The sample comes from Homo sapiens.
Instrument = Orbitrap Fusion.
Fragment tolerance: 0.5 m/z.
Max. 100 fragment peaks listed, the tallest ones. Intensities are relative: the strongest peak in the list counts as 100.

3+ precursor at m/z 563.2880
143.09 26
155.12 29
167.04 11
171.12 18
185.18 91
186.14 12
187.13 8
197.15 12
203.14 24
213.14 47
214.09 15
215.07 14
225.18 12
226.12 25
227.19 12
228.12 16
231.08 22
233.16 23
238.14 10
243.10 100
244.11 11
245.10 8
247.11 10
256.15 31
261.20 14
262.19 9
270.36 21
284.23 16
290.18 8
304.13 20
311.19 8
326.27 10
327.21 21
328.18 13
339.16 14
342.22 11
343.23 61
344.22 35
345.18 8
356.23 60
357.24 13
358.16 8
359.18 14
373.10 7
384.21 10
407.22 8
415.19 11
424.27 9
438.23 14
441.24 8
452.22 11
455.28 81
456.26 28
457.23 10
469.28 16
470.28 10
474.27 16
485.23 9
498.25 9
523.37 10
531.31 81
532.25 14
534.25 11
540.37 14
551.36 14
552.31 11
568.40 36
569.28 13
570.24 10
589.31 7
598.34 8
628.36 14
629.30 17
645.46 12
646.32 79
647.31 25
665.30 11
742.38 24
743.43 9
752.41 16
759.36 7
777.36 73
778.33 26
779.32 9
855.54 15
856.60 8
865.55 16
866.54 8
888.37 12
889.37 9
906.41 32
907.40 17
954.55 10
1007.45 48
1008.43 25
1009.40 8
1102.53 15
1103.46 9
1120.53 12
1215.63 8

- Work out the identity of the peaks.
  155.12 [y1 +K[Label:13C(6)15N(2)]], 256.15 [y2 +T], 343.23 [y3 +S], 474.27 [y4 +M], 531.31 [y5 +G], 646.32 [y6 +D], 777.36 [y7 +M], 906.41 [y8 +E], 1007.45 [y9 +T], 1120.53 [y10 +L], 213.14 [b2 +VI], 327.21 [b3 +N], 455.28 [b4 +Q], 568.40 [b5 +I], 629.30 [y6-NH3], 759.36 [y7-H2O], 438.23 [b4-NH3], 551.36 [b5-NH3], 185.18 [a2], 540.37 [a5], 532.25 [y5 iso1], 569.28 [b5 iso1], 647.31 [y6 iso1], 778.33 [y7 iso1], 907.40 [y8 iso1], 1008.43 [y9 iso1]

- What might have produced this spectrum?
  VINQILTEMDGMSTK[Label:13C(6)15N(2)]
Conf.: 0.99

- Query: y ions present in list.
  y1, y2, y3, y4, y5, y6, y7, y8, y9 and y10.

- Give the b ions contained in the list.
  b2, b3, b4 and b5.

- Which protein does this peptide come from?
  Transitional endoplasmic reticulum ATPase (VCP, P55072), residues 600 to 614.

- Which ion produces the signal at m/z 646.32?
  m/z 646.32 represents y6, namely the last 6 residues (DGMSTK), charge 1+.